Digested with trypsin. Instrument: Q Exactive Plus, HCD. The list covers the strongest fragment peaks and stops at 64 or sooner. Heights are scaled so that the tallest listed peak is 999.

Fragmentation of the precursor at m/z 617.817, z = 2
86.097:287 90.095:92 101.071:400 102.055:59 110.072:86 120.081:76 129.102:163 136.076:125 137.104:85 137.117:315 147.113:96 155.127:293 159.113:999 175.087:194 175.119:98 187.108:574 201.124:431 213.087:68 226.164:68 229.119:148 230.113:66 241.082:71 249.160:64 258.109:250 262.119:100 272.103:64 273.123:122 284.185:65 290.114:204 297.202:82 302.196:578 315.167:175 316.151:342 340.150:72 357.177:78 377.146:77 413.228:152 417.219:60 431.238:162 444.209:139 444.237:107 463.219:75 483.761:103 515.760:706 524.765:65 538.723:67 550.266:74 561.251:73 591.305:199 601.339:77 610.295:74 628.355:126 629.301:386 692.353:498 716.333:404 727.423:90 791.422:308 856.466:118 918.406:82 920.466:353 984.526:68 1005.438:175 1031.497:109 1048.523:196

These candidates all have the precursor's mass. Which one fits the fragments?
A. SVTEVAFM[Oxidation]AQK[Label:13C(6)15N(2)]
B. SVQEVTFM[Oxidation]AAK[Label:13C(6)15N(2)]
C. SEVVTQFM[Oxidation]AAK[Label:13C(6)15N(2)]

Option: B; peptide: SVQEVTFM[Oxidation]AAK[Label:13C(6)15N(2)]. Matched fragment ions of the b and y series: 4 for A, 13 for B and 6 for C.

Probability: 0.99
Marked peaks: a2 = 159.113, y9-H2O++ = 515.760, b2 = 187.108, y6 = 692.353, int(VT) = 201.124, immonium Q = 101.071, y8 = 920.466, y1-H2O = 137.117, y7 = 791.422, y1 = 155.127, int(QE) = 258.109, y5 = 591.305, y9 = 1048.523, b3 = 315.167, int(EV) = 229.119, b4 = 444.209, y6-CH4SO = 628.355, y8-CH4SO = 856.466, y9-NH3 = 1031.497, y4 = 444.237, y7-CH4SO = 727.423, y3 = 297.202, int(VQE) = 357.177, immonium F = 120.081, y9-CH4SO = 984.526, y2 = 226.164, int(QE-CO) = 230.113, y9++ = 524.765, immonium E = 102.055